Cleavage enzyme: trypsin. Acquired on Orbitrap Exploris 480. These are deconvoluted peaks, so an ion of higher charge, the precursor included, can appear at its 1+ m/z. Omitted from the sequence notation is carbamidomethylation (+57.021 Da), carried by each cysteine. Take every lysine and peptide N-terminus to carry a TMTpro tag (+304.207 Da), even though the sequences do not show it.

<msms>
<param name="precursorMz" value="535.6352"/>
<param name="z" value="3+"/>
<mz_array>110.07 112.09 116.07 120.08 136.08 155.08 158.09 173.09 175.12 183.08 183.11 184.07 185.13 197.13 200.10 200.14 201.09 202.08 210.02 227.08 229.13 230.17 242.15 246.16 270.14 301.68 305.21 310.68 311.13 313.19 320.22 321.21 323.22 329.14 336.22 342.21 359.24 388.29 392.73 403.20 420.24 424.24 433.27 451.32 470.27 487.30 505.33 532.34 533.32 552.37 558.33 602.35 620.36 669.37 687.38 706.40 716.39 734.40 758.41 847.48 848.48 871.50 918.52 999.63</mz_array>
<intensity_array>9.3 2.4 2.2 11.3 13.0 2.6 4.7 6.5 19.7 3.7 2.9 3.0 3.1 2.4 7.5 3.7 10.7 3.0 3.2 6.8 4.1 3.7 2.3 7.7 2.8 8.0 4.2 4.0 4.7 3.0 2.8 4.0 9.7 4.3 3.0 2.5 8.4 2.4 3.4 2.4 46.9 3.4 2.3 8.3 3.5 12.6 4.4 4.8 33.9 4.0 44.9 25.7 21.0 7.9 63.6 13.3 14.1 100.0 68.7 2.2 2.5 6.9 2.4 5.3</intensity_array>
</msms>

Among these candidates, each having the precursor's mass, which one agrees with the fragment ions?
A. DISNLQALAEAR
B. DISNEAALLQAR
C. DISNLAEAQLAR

C, that is, DISNLAEAQLAR.

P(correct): 99%
Peak identities: 112.09 Imm-R-NH3, 158.09 y1-NH3+, 173.09 int(AE-CO), 175.12 y1+, 183.08 int(AE-H2O), 184.07 int(SN-H2O), 185.13 int(LA), 200.10 int(AQ), 201.09 int(AE), 202.08 int(SN), 229.13 y2-NH3+, 242.15 int(QL), 246.16 y2+, 305.21 cleaved tag, 311.13 int(EAQ-H2O), 313.19 int(AQL), 329.14 int(EAQ), 342.21 y3-NH3+, 359.24 y3+, 420.24 b1+, 470.27 y4-NH3+, 487.30 y4+, 505.33 a2+, 533.32 b2+, 558.33 y5+, 602.35 b3-H2O+, 620.36 b3+, 669.37 y6-H2O+, 687.38 y6+, 706.40 a4+, 716.39 b4-H2O+, 734.40 b4+, 758.41 y7+, 847.48 b5+, 871.50 y8+, 918.52 b6+